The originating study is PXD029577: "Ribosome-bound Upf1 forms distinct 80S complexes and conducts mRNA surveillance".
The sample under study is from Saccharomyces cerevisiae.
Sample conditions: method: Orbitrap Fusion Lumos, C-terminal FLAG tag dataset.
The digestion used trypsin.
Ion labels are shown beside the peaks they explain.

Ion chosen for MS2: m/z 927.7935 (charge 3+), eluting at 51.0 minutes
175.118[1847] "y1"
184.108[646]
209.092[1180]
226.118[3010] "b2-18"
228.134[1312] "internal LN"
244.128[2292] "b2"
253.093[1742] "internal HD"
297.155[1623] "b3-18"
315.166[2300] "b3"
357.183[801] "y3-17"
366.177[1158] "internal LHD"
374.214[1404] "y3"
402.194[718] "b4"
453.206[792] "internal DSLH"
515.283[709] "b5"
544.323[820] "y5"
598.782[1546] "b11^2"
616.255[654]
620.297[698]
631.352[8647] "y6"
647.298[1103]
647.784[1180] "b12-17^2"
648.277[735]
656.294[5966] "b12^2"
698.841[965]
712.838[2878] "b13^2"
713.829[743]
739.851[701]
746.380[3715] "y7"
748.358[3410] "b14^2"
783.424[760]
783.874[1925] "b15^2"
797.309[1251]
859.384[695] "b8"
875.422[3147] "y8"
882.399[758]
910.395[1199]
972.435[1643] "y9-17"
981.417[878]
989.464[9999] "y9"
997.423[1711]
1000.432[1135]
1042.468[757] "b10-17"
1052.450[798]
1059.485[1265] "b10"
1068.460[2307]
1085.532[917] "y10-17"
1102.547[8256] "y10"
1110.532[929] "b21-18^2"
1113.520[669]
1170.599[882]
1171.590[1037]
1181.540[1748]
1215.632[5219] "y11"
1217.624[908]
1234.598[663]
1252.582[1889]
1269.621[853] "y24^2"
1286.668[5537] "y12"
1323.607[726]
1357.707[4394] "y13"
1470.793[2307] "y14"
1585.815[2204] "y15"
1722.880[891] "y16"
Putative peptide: DKASLNDDSLHDLAALLNEDSGIAQR [0.99]
Modified residues: none; Chemical formula: C115H189N35O45; Calculated mass: 2780.3577 Da; Matched intensity: 79%; Taxon: Saccharomyces cerevisiae; Observed mass: 2780.359 Da; Order not shown by the fragments: D1-K2, N6-D8, S9-L10, G22-I23, A24-Q25